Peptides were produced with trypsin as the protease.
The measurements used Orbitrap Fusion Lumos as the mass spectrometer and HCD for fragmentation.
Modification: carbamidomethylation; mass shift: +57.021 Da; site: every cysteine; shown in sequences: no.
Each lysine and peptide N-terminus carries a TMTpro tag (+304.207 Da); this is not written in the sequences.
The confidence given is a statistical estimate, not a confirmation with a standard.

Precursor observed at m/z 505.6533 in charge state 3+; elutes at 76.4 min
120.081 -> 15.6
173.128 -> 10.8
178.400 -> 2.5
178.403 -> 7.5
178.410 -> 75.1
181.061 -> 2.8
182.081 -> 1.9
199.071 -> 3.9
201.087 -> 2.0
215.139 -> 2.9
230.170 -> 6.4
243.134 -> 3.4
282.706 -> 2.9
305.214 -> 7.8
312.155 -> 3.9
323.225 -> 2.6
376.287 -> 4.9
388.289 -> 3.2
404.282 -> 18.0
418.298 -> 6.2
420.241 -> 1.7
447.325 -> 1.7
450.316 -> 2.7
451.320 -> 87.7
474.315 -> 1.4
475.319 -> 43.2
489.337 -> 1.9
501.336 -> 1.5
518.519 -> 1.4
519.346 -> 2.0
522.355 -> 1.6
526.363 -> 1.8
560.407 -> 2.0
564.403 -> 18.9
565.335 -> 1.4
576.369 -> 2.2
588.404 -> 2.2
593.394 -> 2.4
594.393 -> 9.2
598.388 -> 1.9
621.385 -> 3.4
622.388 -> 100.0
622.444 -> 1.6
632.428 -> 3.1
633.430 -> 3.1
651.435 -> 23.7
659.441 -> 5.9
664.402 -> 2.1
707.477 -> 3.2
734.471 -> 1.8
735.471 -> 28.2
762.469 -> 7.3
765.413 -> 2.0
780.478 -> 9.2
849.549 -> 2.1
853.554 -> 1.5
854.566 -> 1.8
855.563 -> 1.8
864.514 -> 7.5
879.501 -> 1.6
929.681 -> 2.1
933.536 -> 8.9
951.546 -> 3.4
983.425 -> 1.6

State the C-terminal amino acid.
K, lysine.

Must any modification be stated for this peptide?
No modifications to list.

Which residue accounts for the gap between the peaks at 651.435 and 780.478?
The interval measures 129.043 and matches glutamate (E), residue mass 129.043.

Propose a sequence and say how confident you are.
VAFIESLK
Posterior probability: 99%

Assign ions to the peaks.
120.081 -> F immonium, 215.139 -> internal IE-CO, 243.134 -> internal IE, 282.706 -> y2++, 305.214 -> intact tag, 376.287 -> a1, 404.282 -> b1, 447.325 -> a2, 451.320 -> y1, 475.319 -> b2, 564.403 -> y2, 594.393 -> a3, 622.388 -> b3, 633.430 -> y3-H2O, 651.435 -> y3, 707.477 -> a4, 735.471 -> b4, 762.469 -> y4-H2O, 780.478 -> y4, 864.514 -> b5, 933.536 -> b6-H2O, 951.546 -> b6

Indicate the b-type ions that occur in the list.
b1, b2, b3, b4, b5 and b6.

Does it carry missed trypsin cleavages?
No site was missed.

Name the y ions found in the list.
y1, y2, y3 and y4.